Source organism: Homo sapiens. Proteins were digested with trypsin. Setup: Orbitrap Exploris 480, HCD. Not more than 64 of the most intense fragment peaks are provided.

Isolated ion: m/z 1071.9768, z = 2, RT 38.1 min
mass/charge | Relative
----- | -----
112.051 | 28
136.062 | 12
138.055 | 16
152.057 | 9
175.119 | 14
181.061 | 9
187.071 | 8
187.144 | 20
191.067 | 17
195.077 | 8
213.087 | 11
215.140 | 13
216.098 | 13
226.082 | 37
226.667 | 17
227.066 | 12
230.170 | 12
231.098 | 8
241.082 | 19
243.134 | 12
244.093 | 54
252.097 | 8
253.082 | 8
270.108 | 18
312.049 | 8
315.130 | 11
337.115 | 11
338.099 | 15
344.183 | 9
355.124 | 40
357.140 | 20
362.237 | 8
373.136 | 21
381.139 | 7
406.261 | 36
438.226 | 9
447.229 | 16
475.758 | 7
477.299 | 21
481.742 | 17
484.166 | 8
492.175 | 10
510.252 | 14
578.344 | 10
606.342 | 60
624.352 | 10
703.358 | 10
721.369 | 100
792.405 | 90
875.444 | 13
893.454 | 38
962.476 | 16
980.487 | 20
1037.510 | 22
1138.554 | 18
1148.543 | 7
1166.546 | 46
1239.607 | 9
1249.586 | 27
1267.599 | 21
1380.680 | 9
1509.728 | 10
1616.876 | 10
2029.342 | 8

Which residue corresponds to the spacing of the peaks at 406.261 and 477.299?
A difference of 71.038 is observed; it matches alanine (A), residue mass 71.037.

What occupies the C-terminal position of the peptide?
The residue is aspartate (D).

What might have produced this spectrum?
(+304.21)-TAEN(+0.98)ATSGETLEENEAGD - 99%

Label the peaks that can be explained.
mz,ion
187.071,internal N(+0.98)A
187.144,internal TL-CO
191.067,y2
213.087,internal ET-H2O
215.140,internal TL
231.098,internal ET
243.134,internal LE
244.093,y3-H2O
315.130,internal NEA
344.183,internal ETL
373.136,y4-H2O
406.261,b1
477.299,b2
578.344,a3
606.342,b3
703.358,b4-H2O
721.369,b4
792.405,b5
875.444,b6-H2O
893.454,b6
962.476,b7-H2O
980.487,b7
1037.510,b8
1138.554,a9
1148.543,b9-H2O
1166.546,b9
1239.607,a10
1249.586,b10-H2O
1267.599,b10
1380.680,b11
1509.728,b12

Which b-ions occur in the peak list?
b1, b2, b3, b4, b5, b6, b7, b8, b9, b10, b11 and b12.

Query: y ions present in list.
y2.